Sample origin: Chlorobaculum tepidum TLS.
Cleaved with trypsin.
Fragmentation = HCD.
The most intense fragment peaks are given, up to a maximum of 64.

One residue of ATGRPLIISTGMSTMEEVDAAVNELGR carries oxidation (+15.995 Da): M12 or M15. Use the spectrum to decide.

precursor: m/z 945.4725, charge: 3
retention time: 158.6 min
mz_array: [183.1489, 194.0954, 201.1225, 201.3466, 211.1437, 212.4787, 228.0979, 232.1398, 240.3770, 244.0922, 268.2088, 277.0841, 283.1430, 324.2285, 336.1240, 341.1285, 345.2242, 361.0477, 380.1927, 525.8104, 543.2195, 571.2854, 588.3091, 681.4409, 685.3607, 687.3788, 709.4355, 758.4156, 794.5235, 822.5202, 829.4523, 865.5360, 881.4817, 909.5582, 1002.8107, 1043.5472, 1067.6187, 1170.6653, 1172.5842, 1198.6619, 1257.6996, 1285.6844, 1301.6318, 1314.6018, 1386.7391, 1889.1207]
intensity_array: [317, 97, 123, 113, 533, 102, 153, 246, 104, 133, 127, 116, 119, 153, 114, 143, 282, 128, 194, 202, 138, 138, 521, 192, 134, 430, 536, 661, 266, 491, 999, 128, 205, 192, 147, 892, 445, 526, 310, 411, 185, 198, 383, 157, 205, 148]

The site is M15: ATGRPLIISTGMSTM(ox)EEVDAAVNELGR. Agreement with b12 at 1198.6619, b13 at 1285.6844 and b14 at 1386.7391 is found for M15 but not for M12.

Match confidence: near certain
Peak labels: 183.1489: internal-PL-CO, 201.1225: internal-IS, 211.1437: internal-PL, 232.1398: y2, 244.0922: internal-NE, 277.0841: internal-M(ox)E, 324.2285: internal-PLI, 336.1240: internal-STM(ox), 345.2242: y3, 571.2854: y5-NH3, 588.3091: y5, 681.4409: a7, 685.3607: b14-NH3(2+), 687.3788: y6, 709.4355: b7, 758.4156: y7, 794.5235: a8, 822.5202: b8, 829.4523: y8, 909.5582: b9, 1043.5472: y10, 1067.6187: b11, 1170.6653: a12, 1172.5842: y11, 1198.6619: b12, 1257.6996: a13, 1285.6844: b13, 1301.6318: y12, 1386.7391: b14